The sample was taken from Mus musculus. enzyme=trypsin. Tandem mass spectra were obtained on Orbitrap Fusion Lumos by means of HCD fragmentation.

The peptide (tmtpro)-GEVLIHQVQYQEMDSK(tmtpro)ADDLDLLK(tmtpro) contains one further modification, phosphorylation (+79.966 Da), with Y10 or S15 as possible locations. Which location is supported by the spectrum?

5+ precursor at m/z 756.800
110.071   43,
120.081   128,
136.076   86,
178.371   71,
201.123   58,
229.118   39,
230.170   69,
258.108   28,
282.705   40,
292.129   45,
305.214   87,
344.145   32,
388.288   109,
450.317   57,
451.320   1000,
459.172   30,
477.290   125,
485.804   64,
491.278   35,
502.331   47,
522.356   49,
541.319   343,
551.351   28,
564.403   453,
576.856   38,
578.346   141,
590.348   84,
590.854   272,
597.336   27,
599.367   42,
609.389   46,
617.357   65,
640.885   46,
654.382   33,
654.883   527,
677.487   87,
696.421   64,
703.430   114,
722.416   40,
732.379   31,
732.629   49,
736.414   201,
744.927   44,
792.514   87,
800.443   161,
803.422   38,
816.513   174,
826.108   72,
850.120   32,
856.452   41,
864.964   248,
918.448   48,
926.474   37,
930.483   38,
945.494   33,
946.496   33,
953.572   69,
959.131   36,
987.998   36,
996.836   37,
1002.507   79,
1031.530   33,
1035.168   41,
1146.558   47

The site is S15, and the peptide is written (tmtpro)-GEVLIHQVQYQEMDS(ph)K(tmtpro)ADDLDLLK(tmtpro). When tested against b10²⁺ at 736.414, b11²⁺ at 800.443 and b12²⁺ at 864.964, the placement at S15 holds and the placement at Y10 does not.

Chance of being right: 99%
Annotated peaks: 451.320 is y1, 564.403 is y2, 282.705 is y2²⁺, 677.487 is y3, 792.514 is y4, 491.278 is b2, 590.348 is b3, 703.430 is b4, 816.513 is b5, 953.572 is b6, 477.290 is b6²⁺, 541.319 is b7²⁺, 590.854 is b8²⁺, 654.883 is b9²⁺, 736.414 is b10²⁺, 800.443 is b11²⁺, 864.964 is b12²⁺, 930.483 is b13²⁺, 987.998 is b14²⁺, 959.131 is b19³⁺, 1035.168 is b21³⁺, 1146.558 is y14-NH3²⁺, 856.452 is b12-NH3²⁺, 201.123 is int. EV-CO, 229.118 is int. EV, 258.108 is int. QE, 292.129 is int. QY, 344.145 is int. DDL, 459.172 is int. DDLD, 110.071 is imm H, 136.076 is imm Y, 305.214 is tag ion